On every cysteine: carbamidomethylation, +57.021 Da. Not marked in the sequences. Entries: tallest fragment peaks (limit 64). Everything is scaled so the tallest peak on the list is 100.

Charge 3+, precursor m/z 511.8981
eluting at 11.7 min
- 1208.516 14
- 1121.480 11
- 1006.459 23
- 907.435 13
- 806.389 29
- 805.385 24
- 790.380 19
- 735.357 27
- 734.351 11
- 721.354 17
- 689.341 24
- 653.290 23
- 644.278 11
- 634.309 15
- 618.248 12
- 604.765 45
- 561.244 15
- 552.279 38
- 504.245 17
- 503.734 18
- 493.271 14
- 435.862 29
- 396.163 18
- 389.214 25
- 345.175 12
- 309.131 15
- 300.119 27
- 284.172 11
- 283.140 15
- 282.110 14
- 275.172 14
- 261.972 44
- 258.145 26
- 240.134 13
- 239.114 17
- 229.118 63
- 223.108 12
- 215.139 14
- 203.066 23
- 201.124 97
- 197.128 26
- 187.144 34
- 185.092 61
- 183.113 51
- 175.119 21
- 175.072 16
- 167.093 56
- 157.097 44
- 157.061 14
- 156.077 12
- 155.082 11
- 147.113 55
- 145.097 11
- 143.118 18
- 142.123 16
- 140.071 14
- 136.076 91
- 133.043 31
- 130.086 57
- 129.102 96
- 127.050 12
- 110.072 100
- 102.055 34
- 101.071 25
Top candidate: IDPSDSETHYNQK
Conf.: very high
PTMs: none
Chemical formula: C64H96N18O26
Calculated mass: 1532.6743 Da
Backbone bonds with an ion: 10 of 12
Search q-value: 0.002
Observed mass: 1532.672 Da
Termini: one end was not made by the enzyme
Order not fixed by the main ion series: I1-D2, S6-E7
Explained peaks:
110.072 H immonium
201.124 a2
129.102 y1-H2O
136.076 Y immonium
229.118 b2
185.092 internal PS
130.086 y1-NH3
147.113 y1
604.765 y10^2
157.097 internal PS-CO
552.279 y4
102.055 E immonium
435.862 y11^3
300.119 internal DPS
258.145 y2-NH3
389.214 y3
101.071 Q immonium
689.341 y5
653.290 y11^2
203.066 internal SD
1006.459 y8
790.380 y6
503.734 y8^2
239.114 internal TH
175.072 internal SD-CO
561.244 y9^2
275.172 y2
282.110 internal DPS-H2O
1208.516 y10
345.175 y5^2
1121.480 y9
644.278 y11-H2O^2

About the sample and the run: The digest was prepared with trypsin. The instrument in this experiment was Q Exactive HF; ions were fragmented by HCD.